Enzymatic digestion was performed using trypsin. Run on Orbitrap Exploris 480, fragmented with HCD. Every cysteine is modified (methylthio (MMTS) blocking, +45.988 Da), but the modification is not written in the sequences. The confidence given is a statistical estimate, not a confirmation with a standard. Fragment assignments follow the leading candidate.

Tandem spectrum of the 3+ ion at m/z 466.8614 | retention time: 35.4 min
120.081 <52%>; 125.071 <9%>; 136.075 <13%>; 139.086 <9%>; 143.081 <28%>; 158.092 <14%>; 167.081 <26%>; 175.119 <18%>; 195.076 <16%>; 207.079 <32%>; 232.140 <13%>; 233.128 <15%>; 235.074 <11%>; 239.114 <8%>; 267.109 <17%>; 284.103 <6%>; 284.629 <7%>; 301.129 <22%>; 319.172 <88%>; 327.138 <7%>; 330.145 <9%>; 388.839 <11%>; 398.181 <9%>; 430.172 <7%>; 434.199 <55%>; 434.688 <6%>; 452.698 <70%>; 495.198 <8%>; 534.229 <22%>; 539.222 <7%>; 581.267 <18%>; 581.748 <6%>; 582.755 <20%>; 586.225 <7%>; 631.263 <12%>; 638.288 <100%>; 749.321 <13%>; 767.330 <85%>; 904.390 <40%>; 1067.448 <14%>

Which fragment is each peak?
175.12: y1; 232.14: y2; 319.17: y3; 434.20: y4; 581.27: y5; 638.29: y6; 767.33: y7; 904.39: y8; 452.70: y8++; 1067.45: y9; 534.23: y9++; 582.76: y10++; 388.84: y10+++; 235.07: b2; 158.09: y1-NH3; 749.32: y7-H2O; 207.08: a2; 239.11: internal-HE-CO; 267.11: internal-HE; 301.13: internal-YH; 398.18: internal-PYH; 430.17: internal-YHE; 120.08: imm. F; 136.08: imm. Y

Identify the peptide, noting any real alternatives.
M[Oxidation]SPYHEGFDSGR - near certain